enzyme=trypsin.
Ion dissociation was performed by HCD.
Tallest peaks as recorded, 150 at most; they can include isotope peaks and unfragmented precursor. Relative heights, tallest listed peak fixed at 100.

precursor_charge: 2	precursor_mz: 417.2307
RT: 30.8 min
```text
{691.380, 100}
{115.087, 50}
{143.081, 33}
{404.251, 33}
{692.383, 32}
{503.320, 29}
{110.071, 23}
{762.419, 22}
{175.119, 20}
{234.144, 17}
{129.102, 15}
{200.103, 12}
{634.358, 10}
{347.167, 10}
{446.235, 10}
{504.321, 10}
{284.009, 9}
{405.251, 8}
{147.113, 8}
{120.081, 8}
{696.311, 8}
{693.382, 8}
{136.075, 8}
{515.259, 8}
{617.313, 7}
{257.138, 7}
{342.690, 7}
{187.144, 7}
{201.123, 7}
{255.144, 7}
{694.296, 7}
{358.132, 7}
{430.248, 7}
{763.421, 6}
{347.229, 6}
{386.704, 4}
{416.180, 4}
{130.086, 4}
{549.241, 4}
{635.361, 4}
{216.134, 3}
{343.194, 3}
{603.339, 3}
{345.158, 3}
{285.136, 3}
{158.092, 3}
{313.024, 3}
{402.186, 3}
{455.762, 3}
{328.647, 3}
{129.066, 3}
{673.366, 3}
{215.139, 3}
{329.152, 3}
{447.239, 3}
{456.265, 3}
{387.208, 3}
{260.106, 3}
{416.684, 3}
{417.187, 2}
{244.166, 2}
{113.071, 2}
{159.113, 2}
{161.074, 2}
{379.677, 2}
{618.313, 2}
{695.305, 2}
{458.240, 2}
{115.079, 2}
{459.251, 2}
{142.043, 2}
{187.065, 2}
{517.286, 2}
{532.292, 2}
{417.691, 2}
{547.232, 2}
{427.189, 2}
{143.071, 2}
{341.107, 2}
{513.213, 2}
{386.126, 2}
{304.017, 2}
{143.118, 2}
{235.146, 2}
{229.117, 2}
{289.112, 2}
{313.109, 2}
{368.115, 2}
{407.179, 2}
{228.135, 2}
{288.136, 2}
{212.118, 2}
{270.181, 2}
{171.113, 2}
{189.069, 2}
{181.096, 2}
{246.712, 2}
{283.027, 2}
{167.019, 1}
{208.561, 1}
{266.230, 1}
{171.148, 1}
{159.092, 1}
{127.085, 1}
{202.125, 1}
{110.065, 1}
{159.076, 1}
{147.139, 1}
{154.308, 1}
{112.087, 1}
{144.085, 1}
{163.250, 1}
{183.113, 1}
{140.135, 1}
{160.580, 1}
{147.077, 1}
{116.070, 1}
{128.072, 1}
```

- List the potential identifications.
  AAGMVGLSK, high

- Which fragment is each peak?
  y7 at 691.38, a2 at 115.09, b2 at 143.08, y4 at 404.25, y7 iso1 at 692.38, y5 at 503.32, y8 at 762.42, y2 at 234.14, y1-H2O at 129.10, b3 at 200.10, y6 at 634.36, y5 iso1 at 504.32, y4 iso1 at 405.25, y1 at 147.11, y7 iso2 at 693.38, int LS at 201.12, y8 iso1 at 763.42, y3 at 347.23, y1-NH3 at 130.09, y6 iso1 at 635.36, y2-H2O at 216.13, int GMVG at 345.16, int AG at 129.07, y7-H2O at 673.37, int AGM at 260.11, int GM-CO at 161.07, int GL-CO at 143.12, y2 iso1 at 235.15, int GMV at 288.14, int VGL at 270.18, int GL at 171.11, int GM at 189.07, int LS iso1 at 202.13, b2 iso1 at 144.09, int LS-H2O at 183.11

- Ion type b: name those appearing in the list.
  b2 and b3.

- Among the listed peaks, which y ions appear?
  y1, y2, y3, y4, y5, y6, y7 and y8.